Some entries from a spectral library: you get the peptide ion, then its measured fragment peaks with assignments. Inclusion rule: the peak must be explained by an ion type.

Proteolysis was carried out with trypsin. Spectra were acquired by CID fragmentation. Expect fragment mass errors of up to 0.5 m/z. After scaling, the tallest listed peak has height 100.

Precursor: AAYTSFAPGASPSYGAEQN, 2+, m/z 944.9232
mz=518.2 | y=1 | ann=y5
mz=641.2 | y=5 | ann=b6
mz=663.3 | y=4 | ann=y6-18
mz=694.2 | y=9 | ann=b7-18
mz=712.3 | y=40 | ann=b7
mz=847.4 | y=3 | ann=y8-18
mz=919.5 | y=39 | ann=b10-18
mz=937.4 | y=4 | ann=b10
mz=952.4 | y=13 | ann=y9
mz=1023.3 | y=5 | ann=y10
mz=1024.4 | y=13 | ann=b11
mz=1177.5 | y=100 | ann=y12
mz=1248.6 | y=16 | ann=y13
mz=1371.5 | y=5 | ann=b14
mz=1583.7 | y=3 | ann=y16
mz=1628.7 | y=3 | ann=b17
Estimated probability: 99%